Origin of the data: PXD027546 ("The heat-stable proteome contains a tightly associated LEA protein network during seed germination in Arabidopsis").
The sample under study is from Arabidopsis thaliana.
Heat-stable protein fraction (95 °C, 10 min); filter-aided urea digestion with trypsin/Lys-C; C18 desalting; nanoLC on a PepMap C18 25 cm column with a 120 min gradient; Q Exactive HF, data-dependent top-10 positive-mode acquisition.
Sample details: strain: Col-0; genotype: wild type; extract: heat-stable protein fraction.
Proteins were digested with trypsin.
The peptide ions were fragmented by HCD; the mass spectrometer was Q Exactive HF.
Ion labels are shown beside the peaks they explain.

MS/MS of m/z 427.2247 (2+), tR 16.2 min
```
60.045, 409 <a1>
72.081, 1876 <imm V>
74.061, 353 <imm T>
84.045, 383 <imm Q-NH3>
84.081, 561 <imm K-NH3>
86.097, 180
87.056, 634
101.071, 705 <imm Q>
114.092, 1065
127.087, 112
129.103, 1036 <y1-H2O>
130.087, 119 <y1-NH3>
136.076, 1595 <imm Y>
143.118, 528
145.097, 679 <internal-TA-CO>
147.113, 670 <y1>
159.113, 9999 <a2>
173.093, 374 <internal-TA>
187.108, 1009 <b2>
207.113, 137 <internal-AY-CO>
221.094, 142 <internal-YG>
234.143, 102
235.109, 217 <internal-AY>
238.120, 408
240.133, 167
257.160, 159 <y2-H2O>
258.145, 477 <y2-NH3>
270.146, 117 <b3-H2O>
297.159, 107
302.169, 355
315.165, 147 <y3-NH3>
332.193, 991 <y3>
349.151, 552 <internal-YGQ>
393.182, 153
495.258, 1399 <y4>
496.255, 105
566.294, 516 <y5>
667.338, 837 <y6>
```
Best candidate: SVTAYGQK (0.99)
Modifications: none
Molecular formula: C37H60N10O13
Calculated mass: 852.4341 Da
Precursor mass error: +0.8 ppm
Cleavages seen: 5 of 7
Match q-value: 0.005
Order not fixed by the main ion series: S1-V2, G6-Q7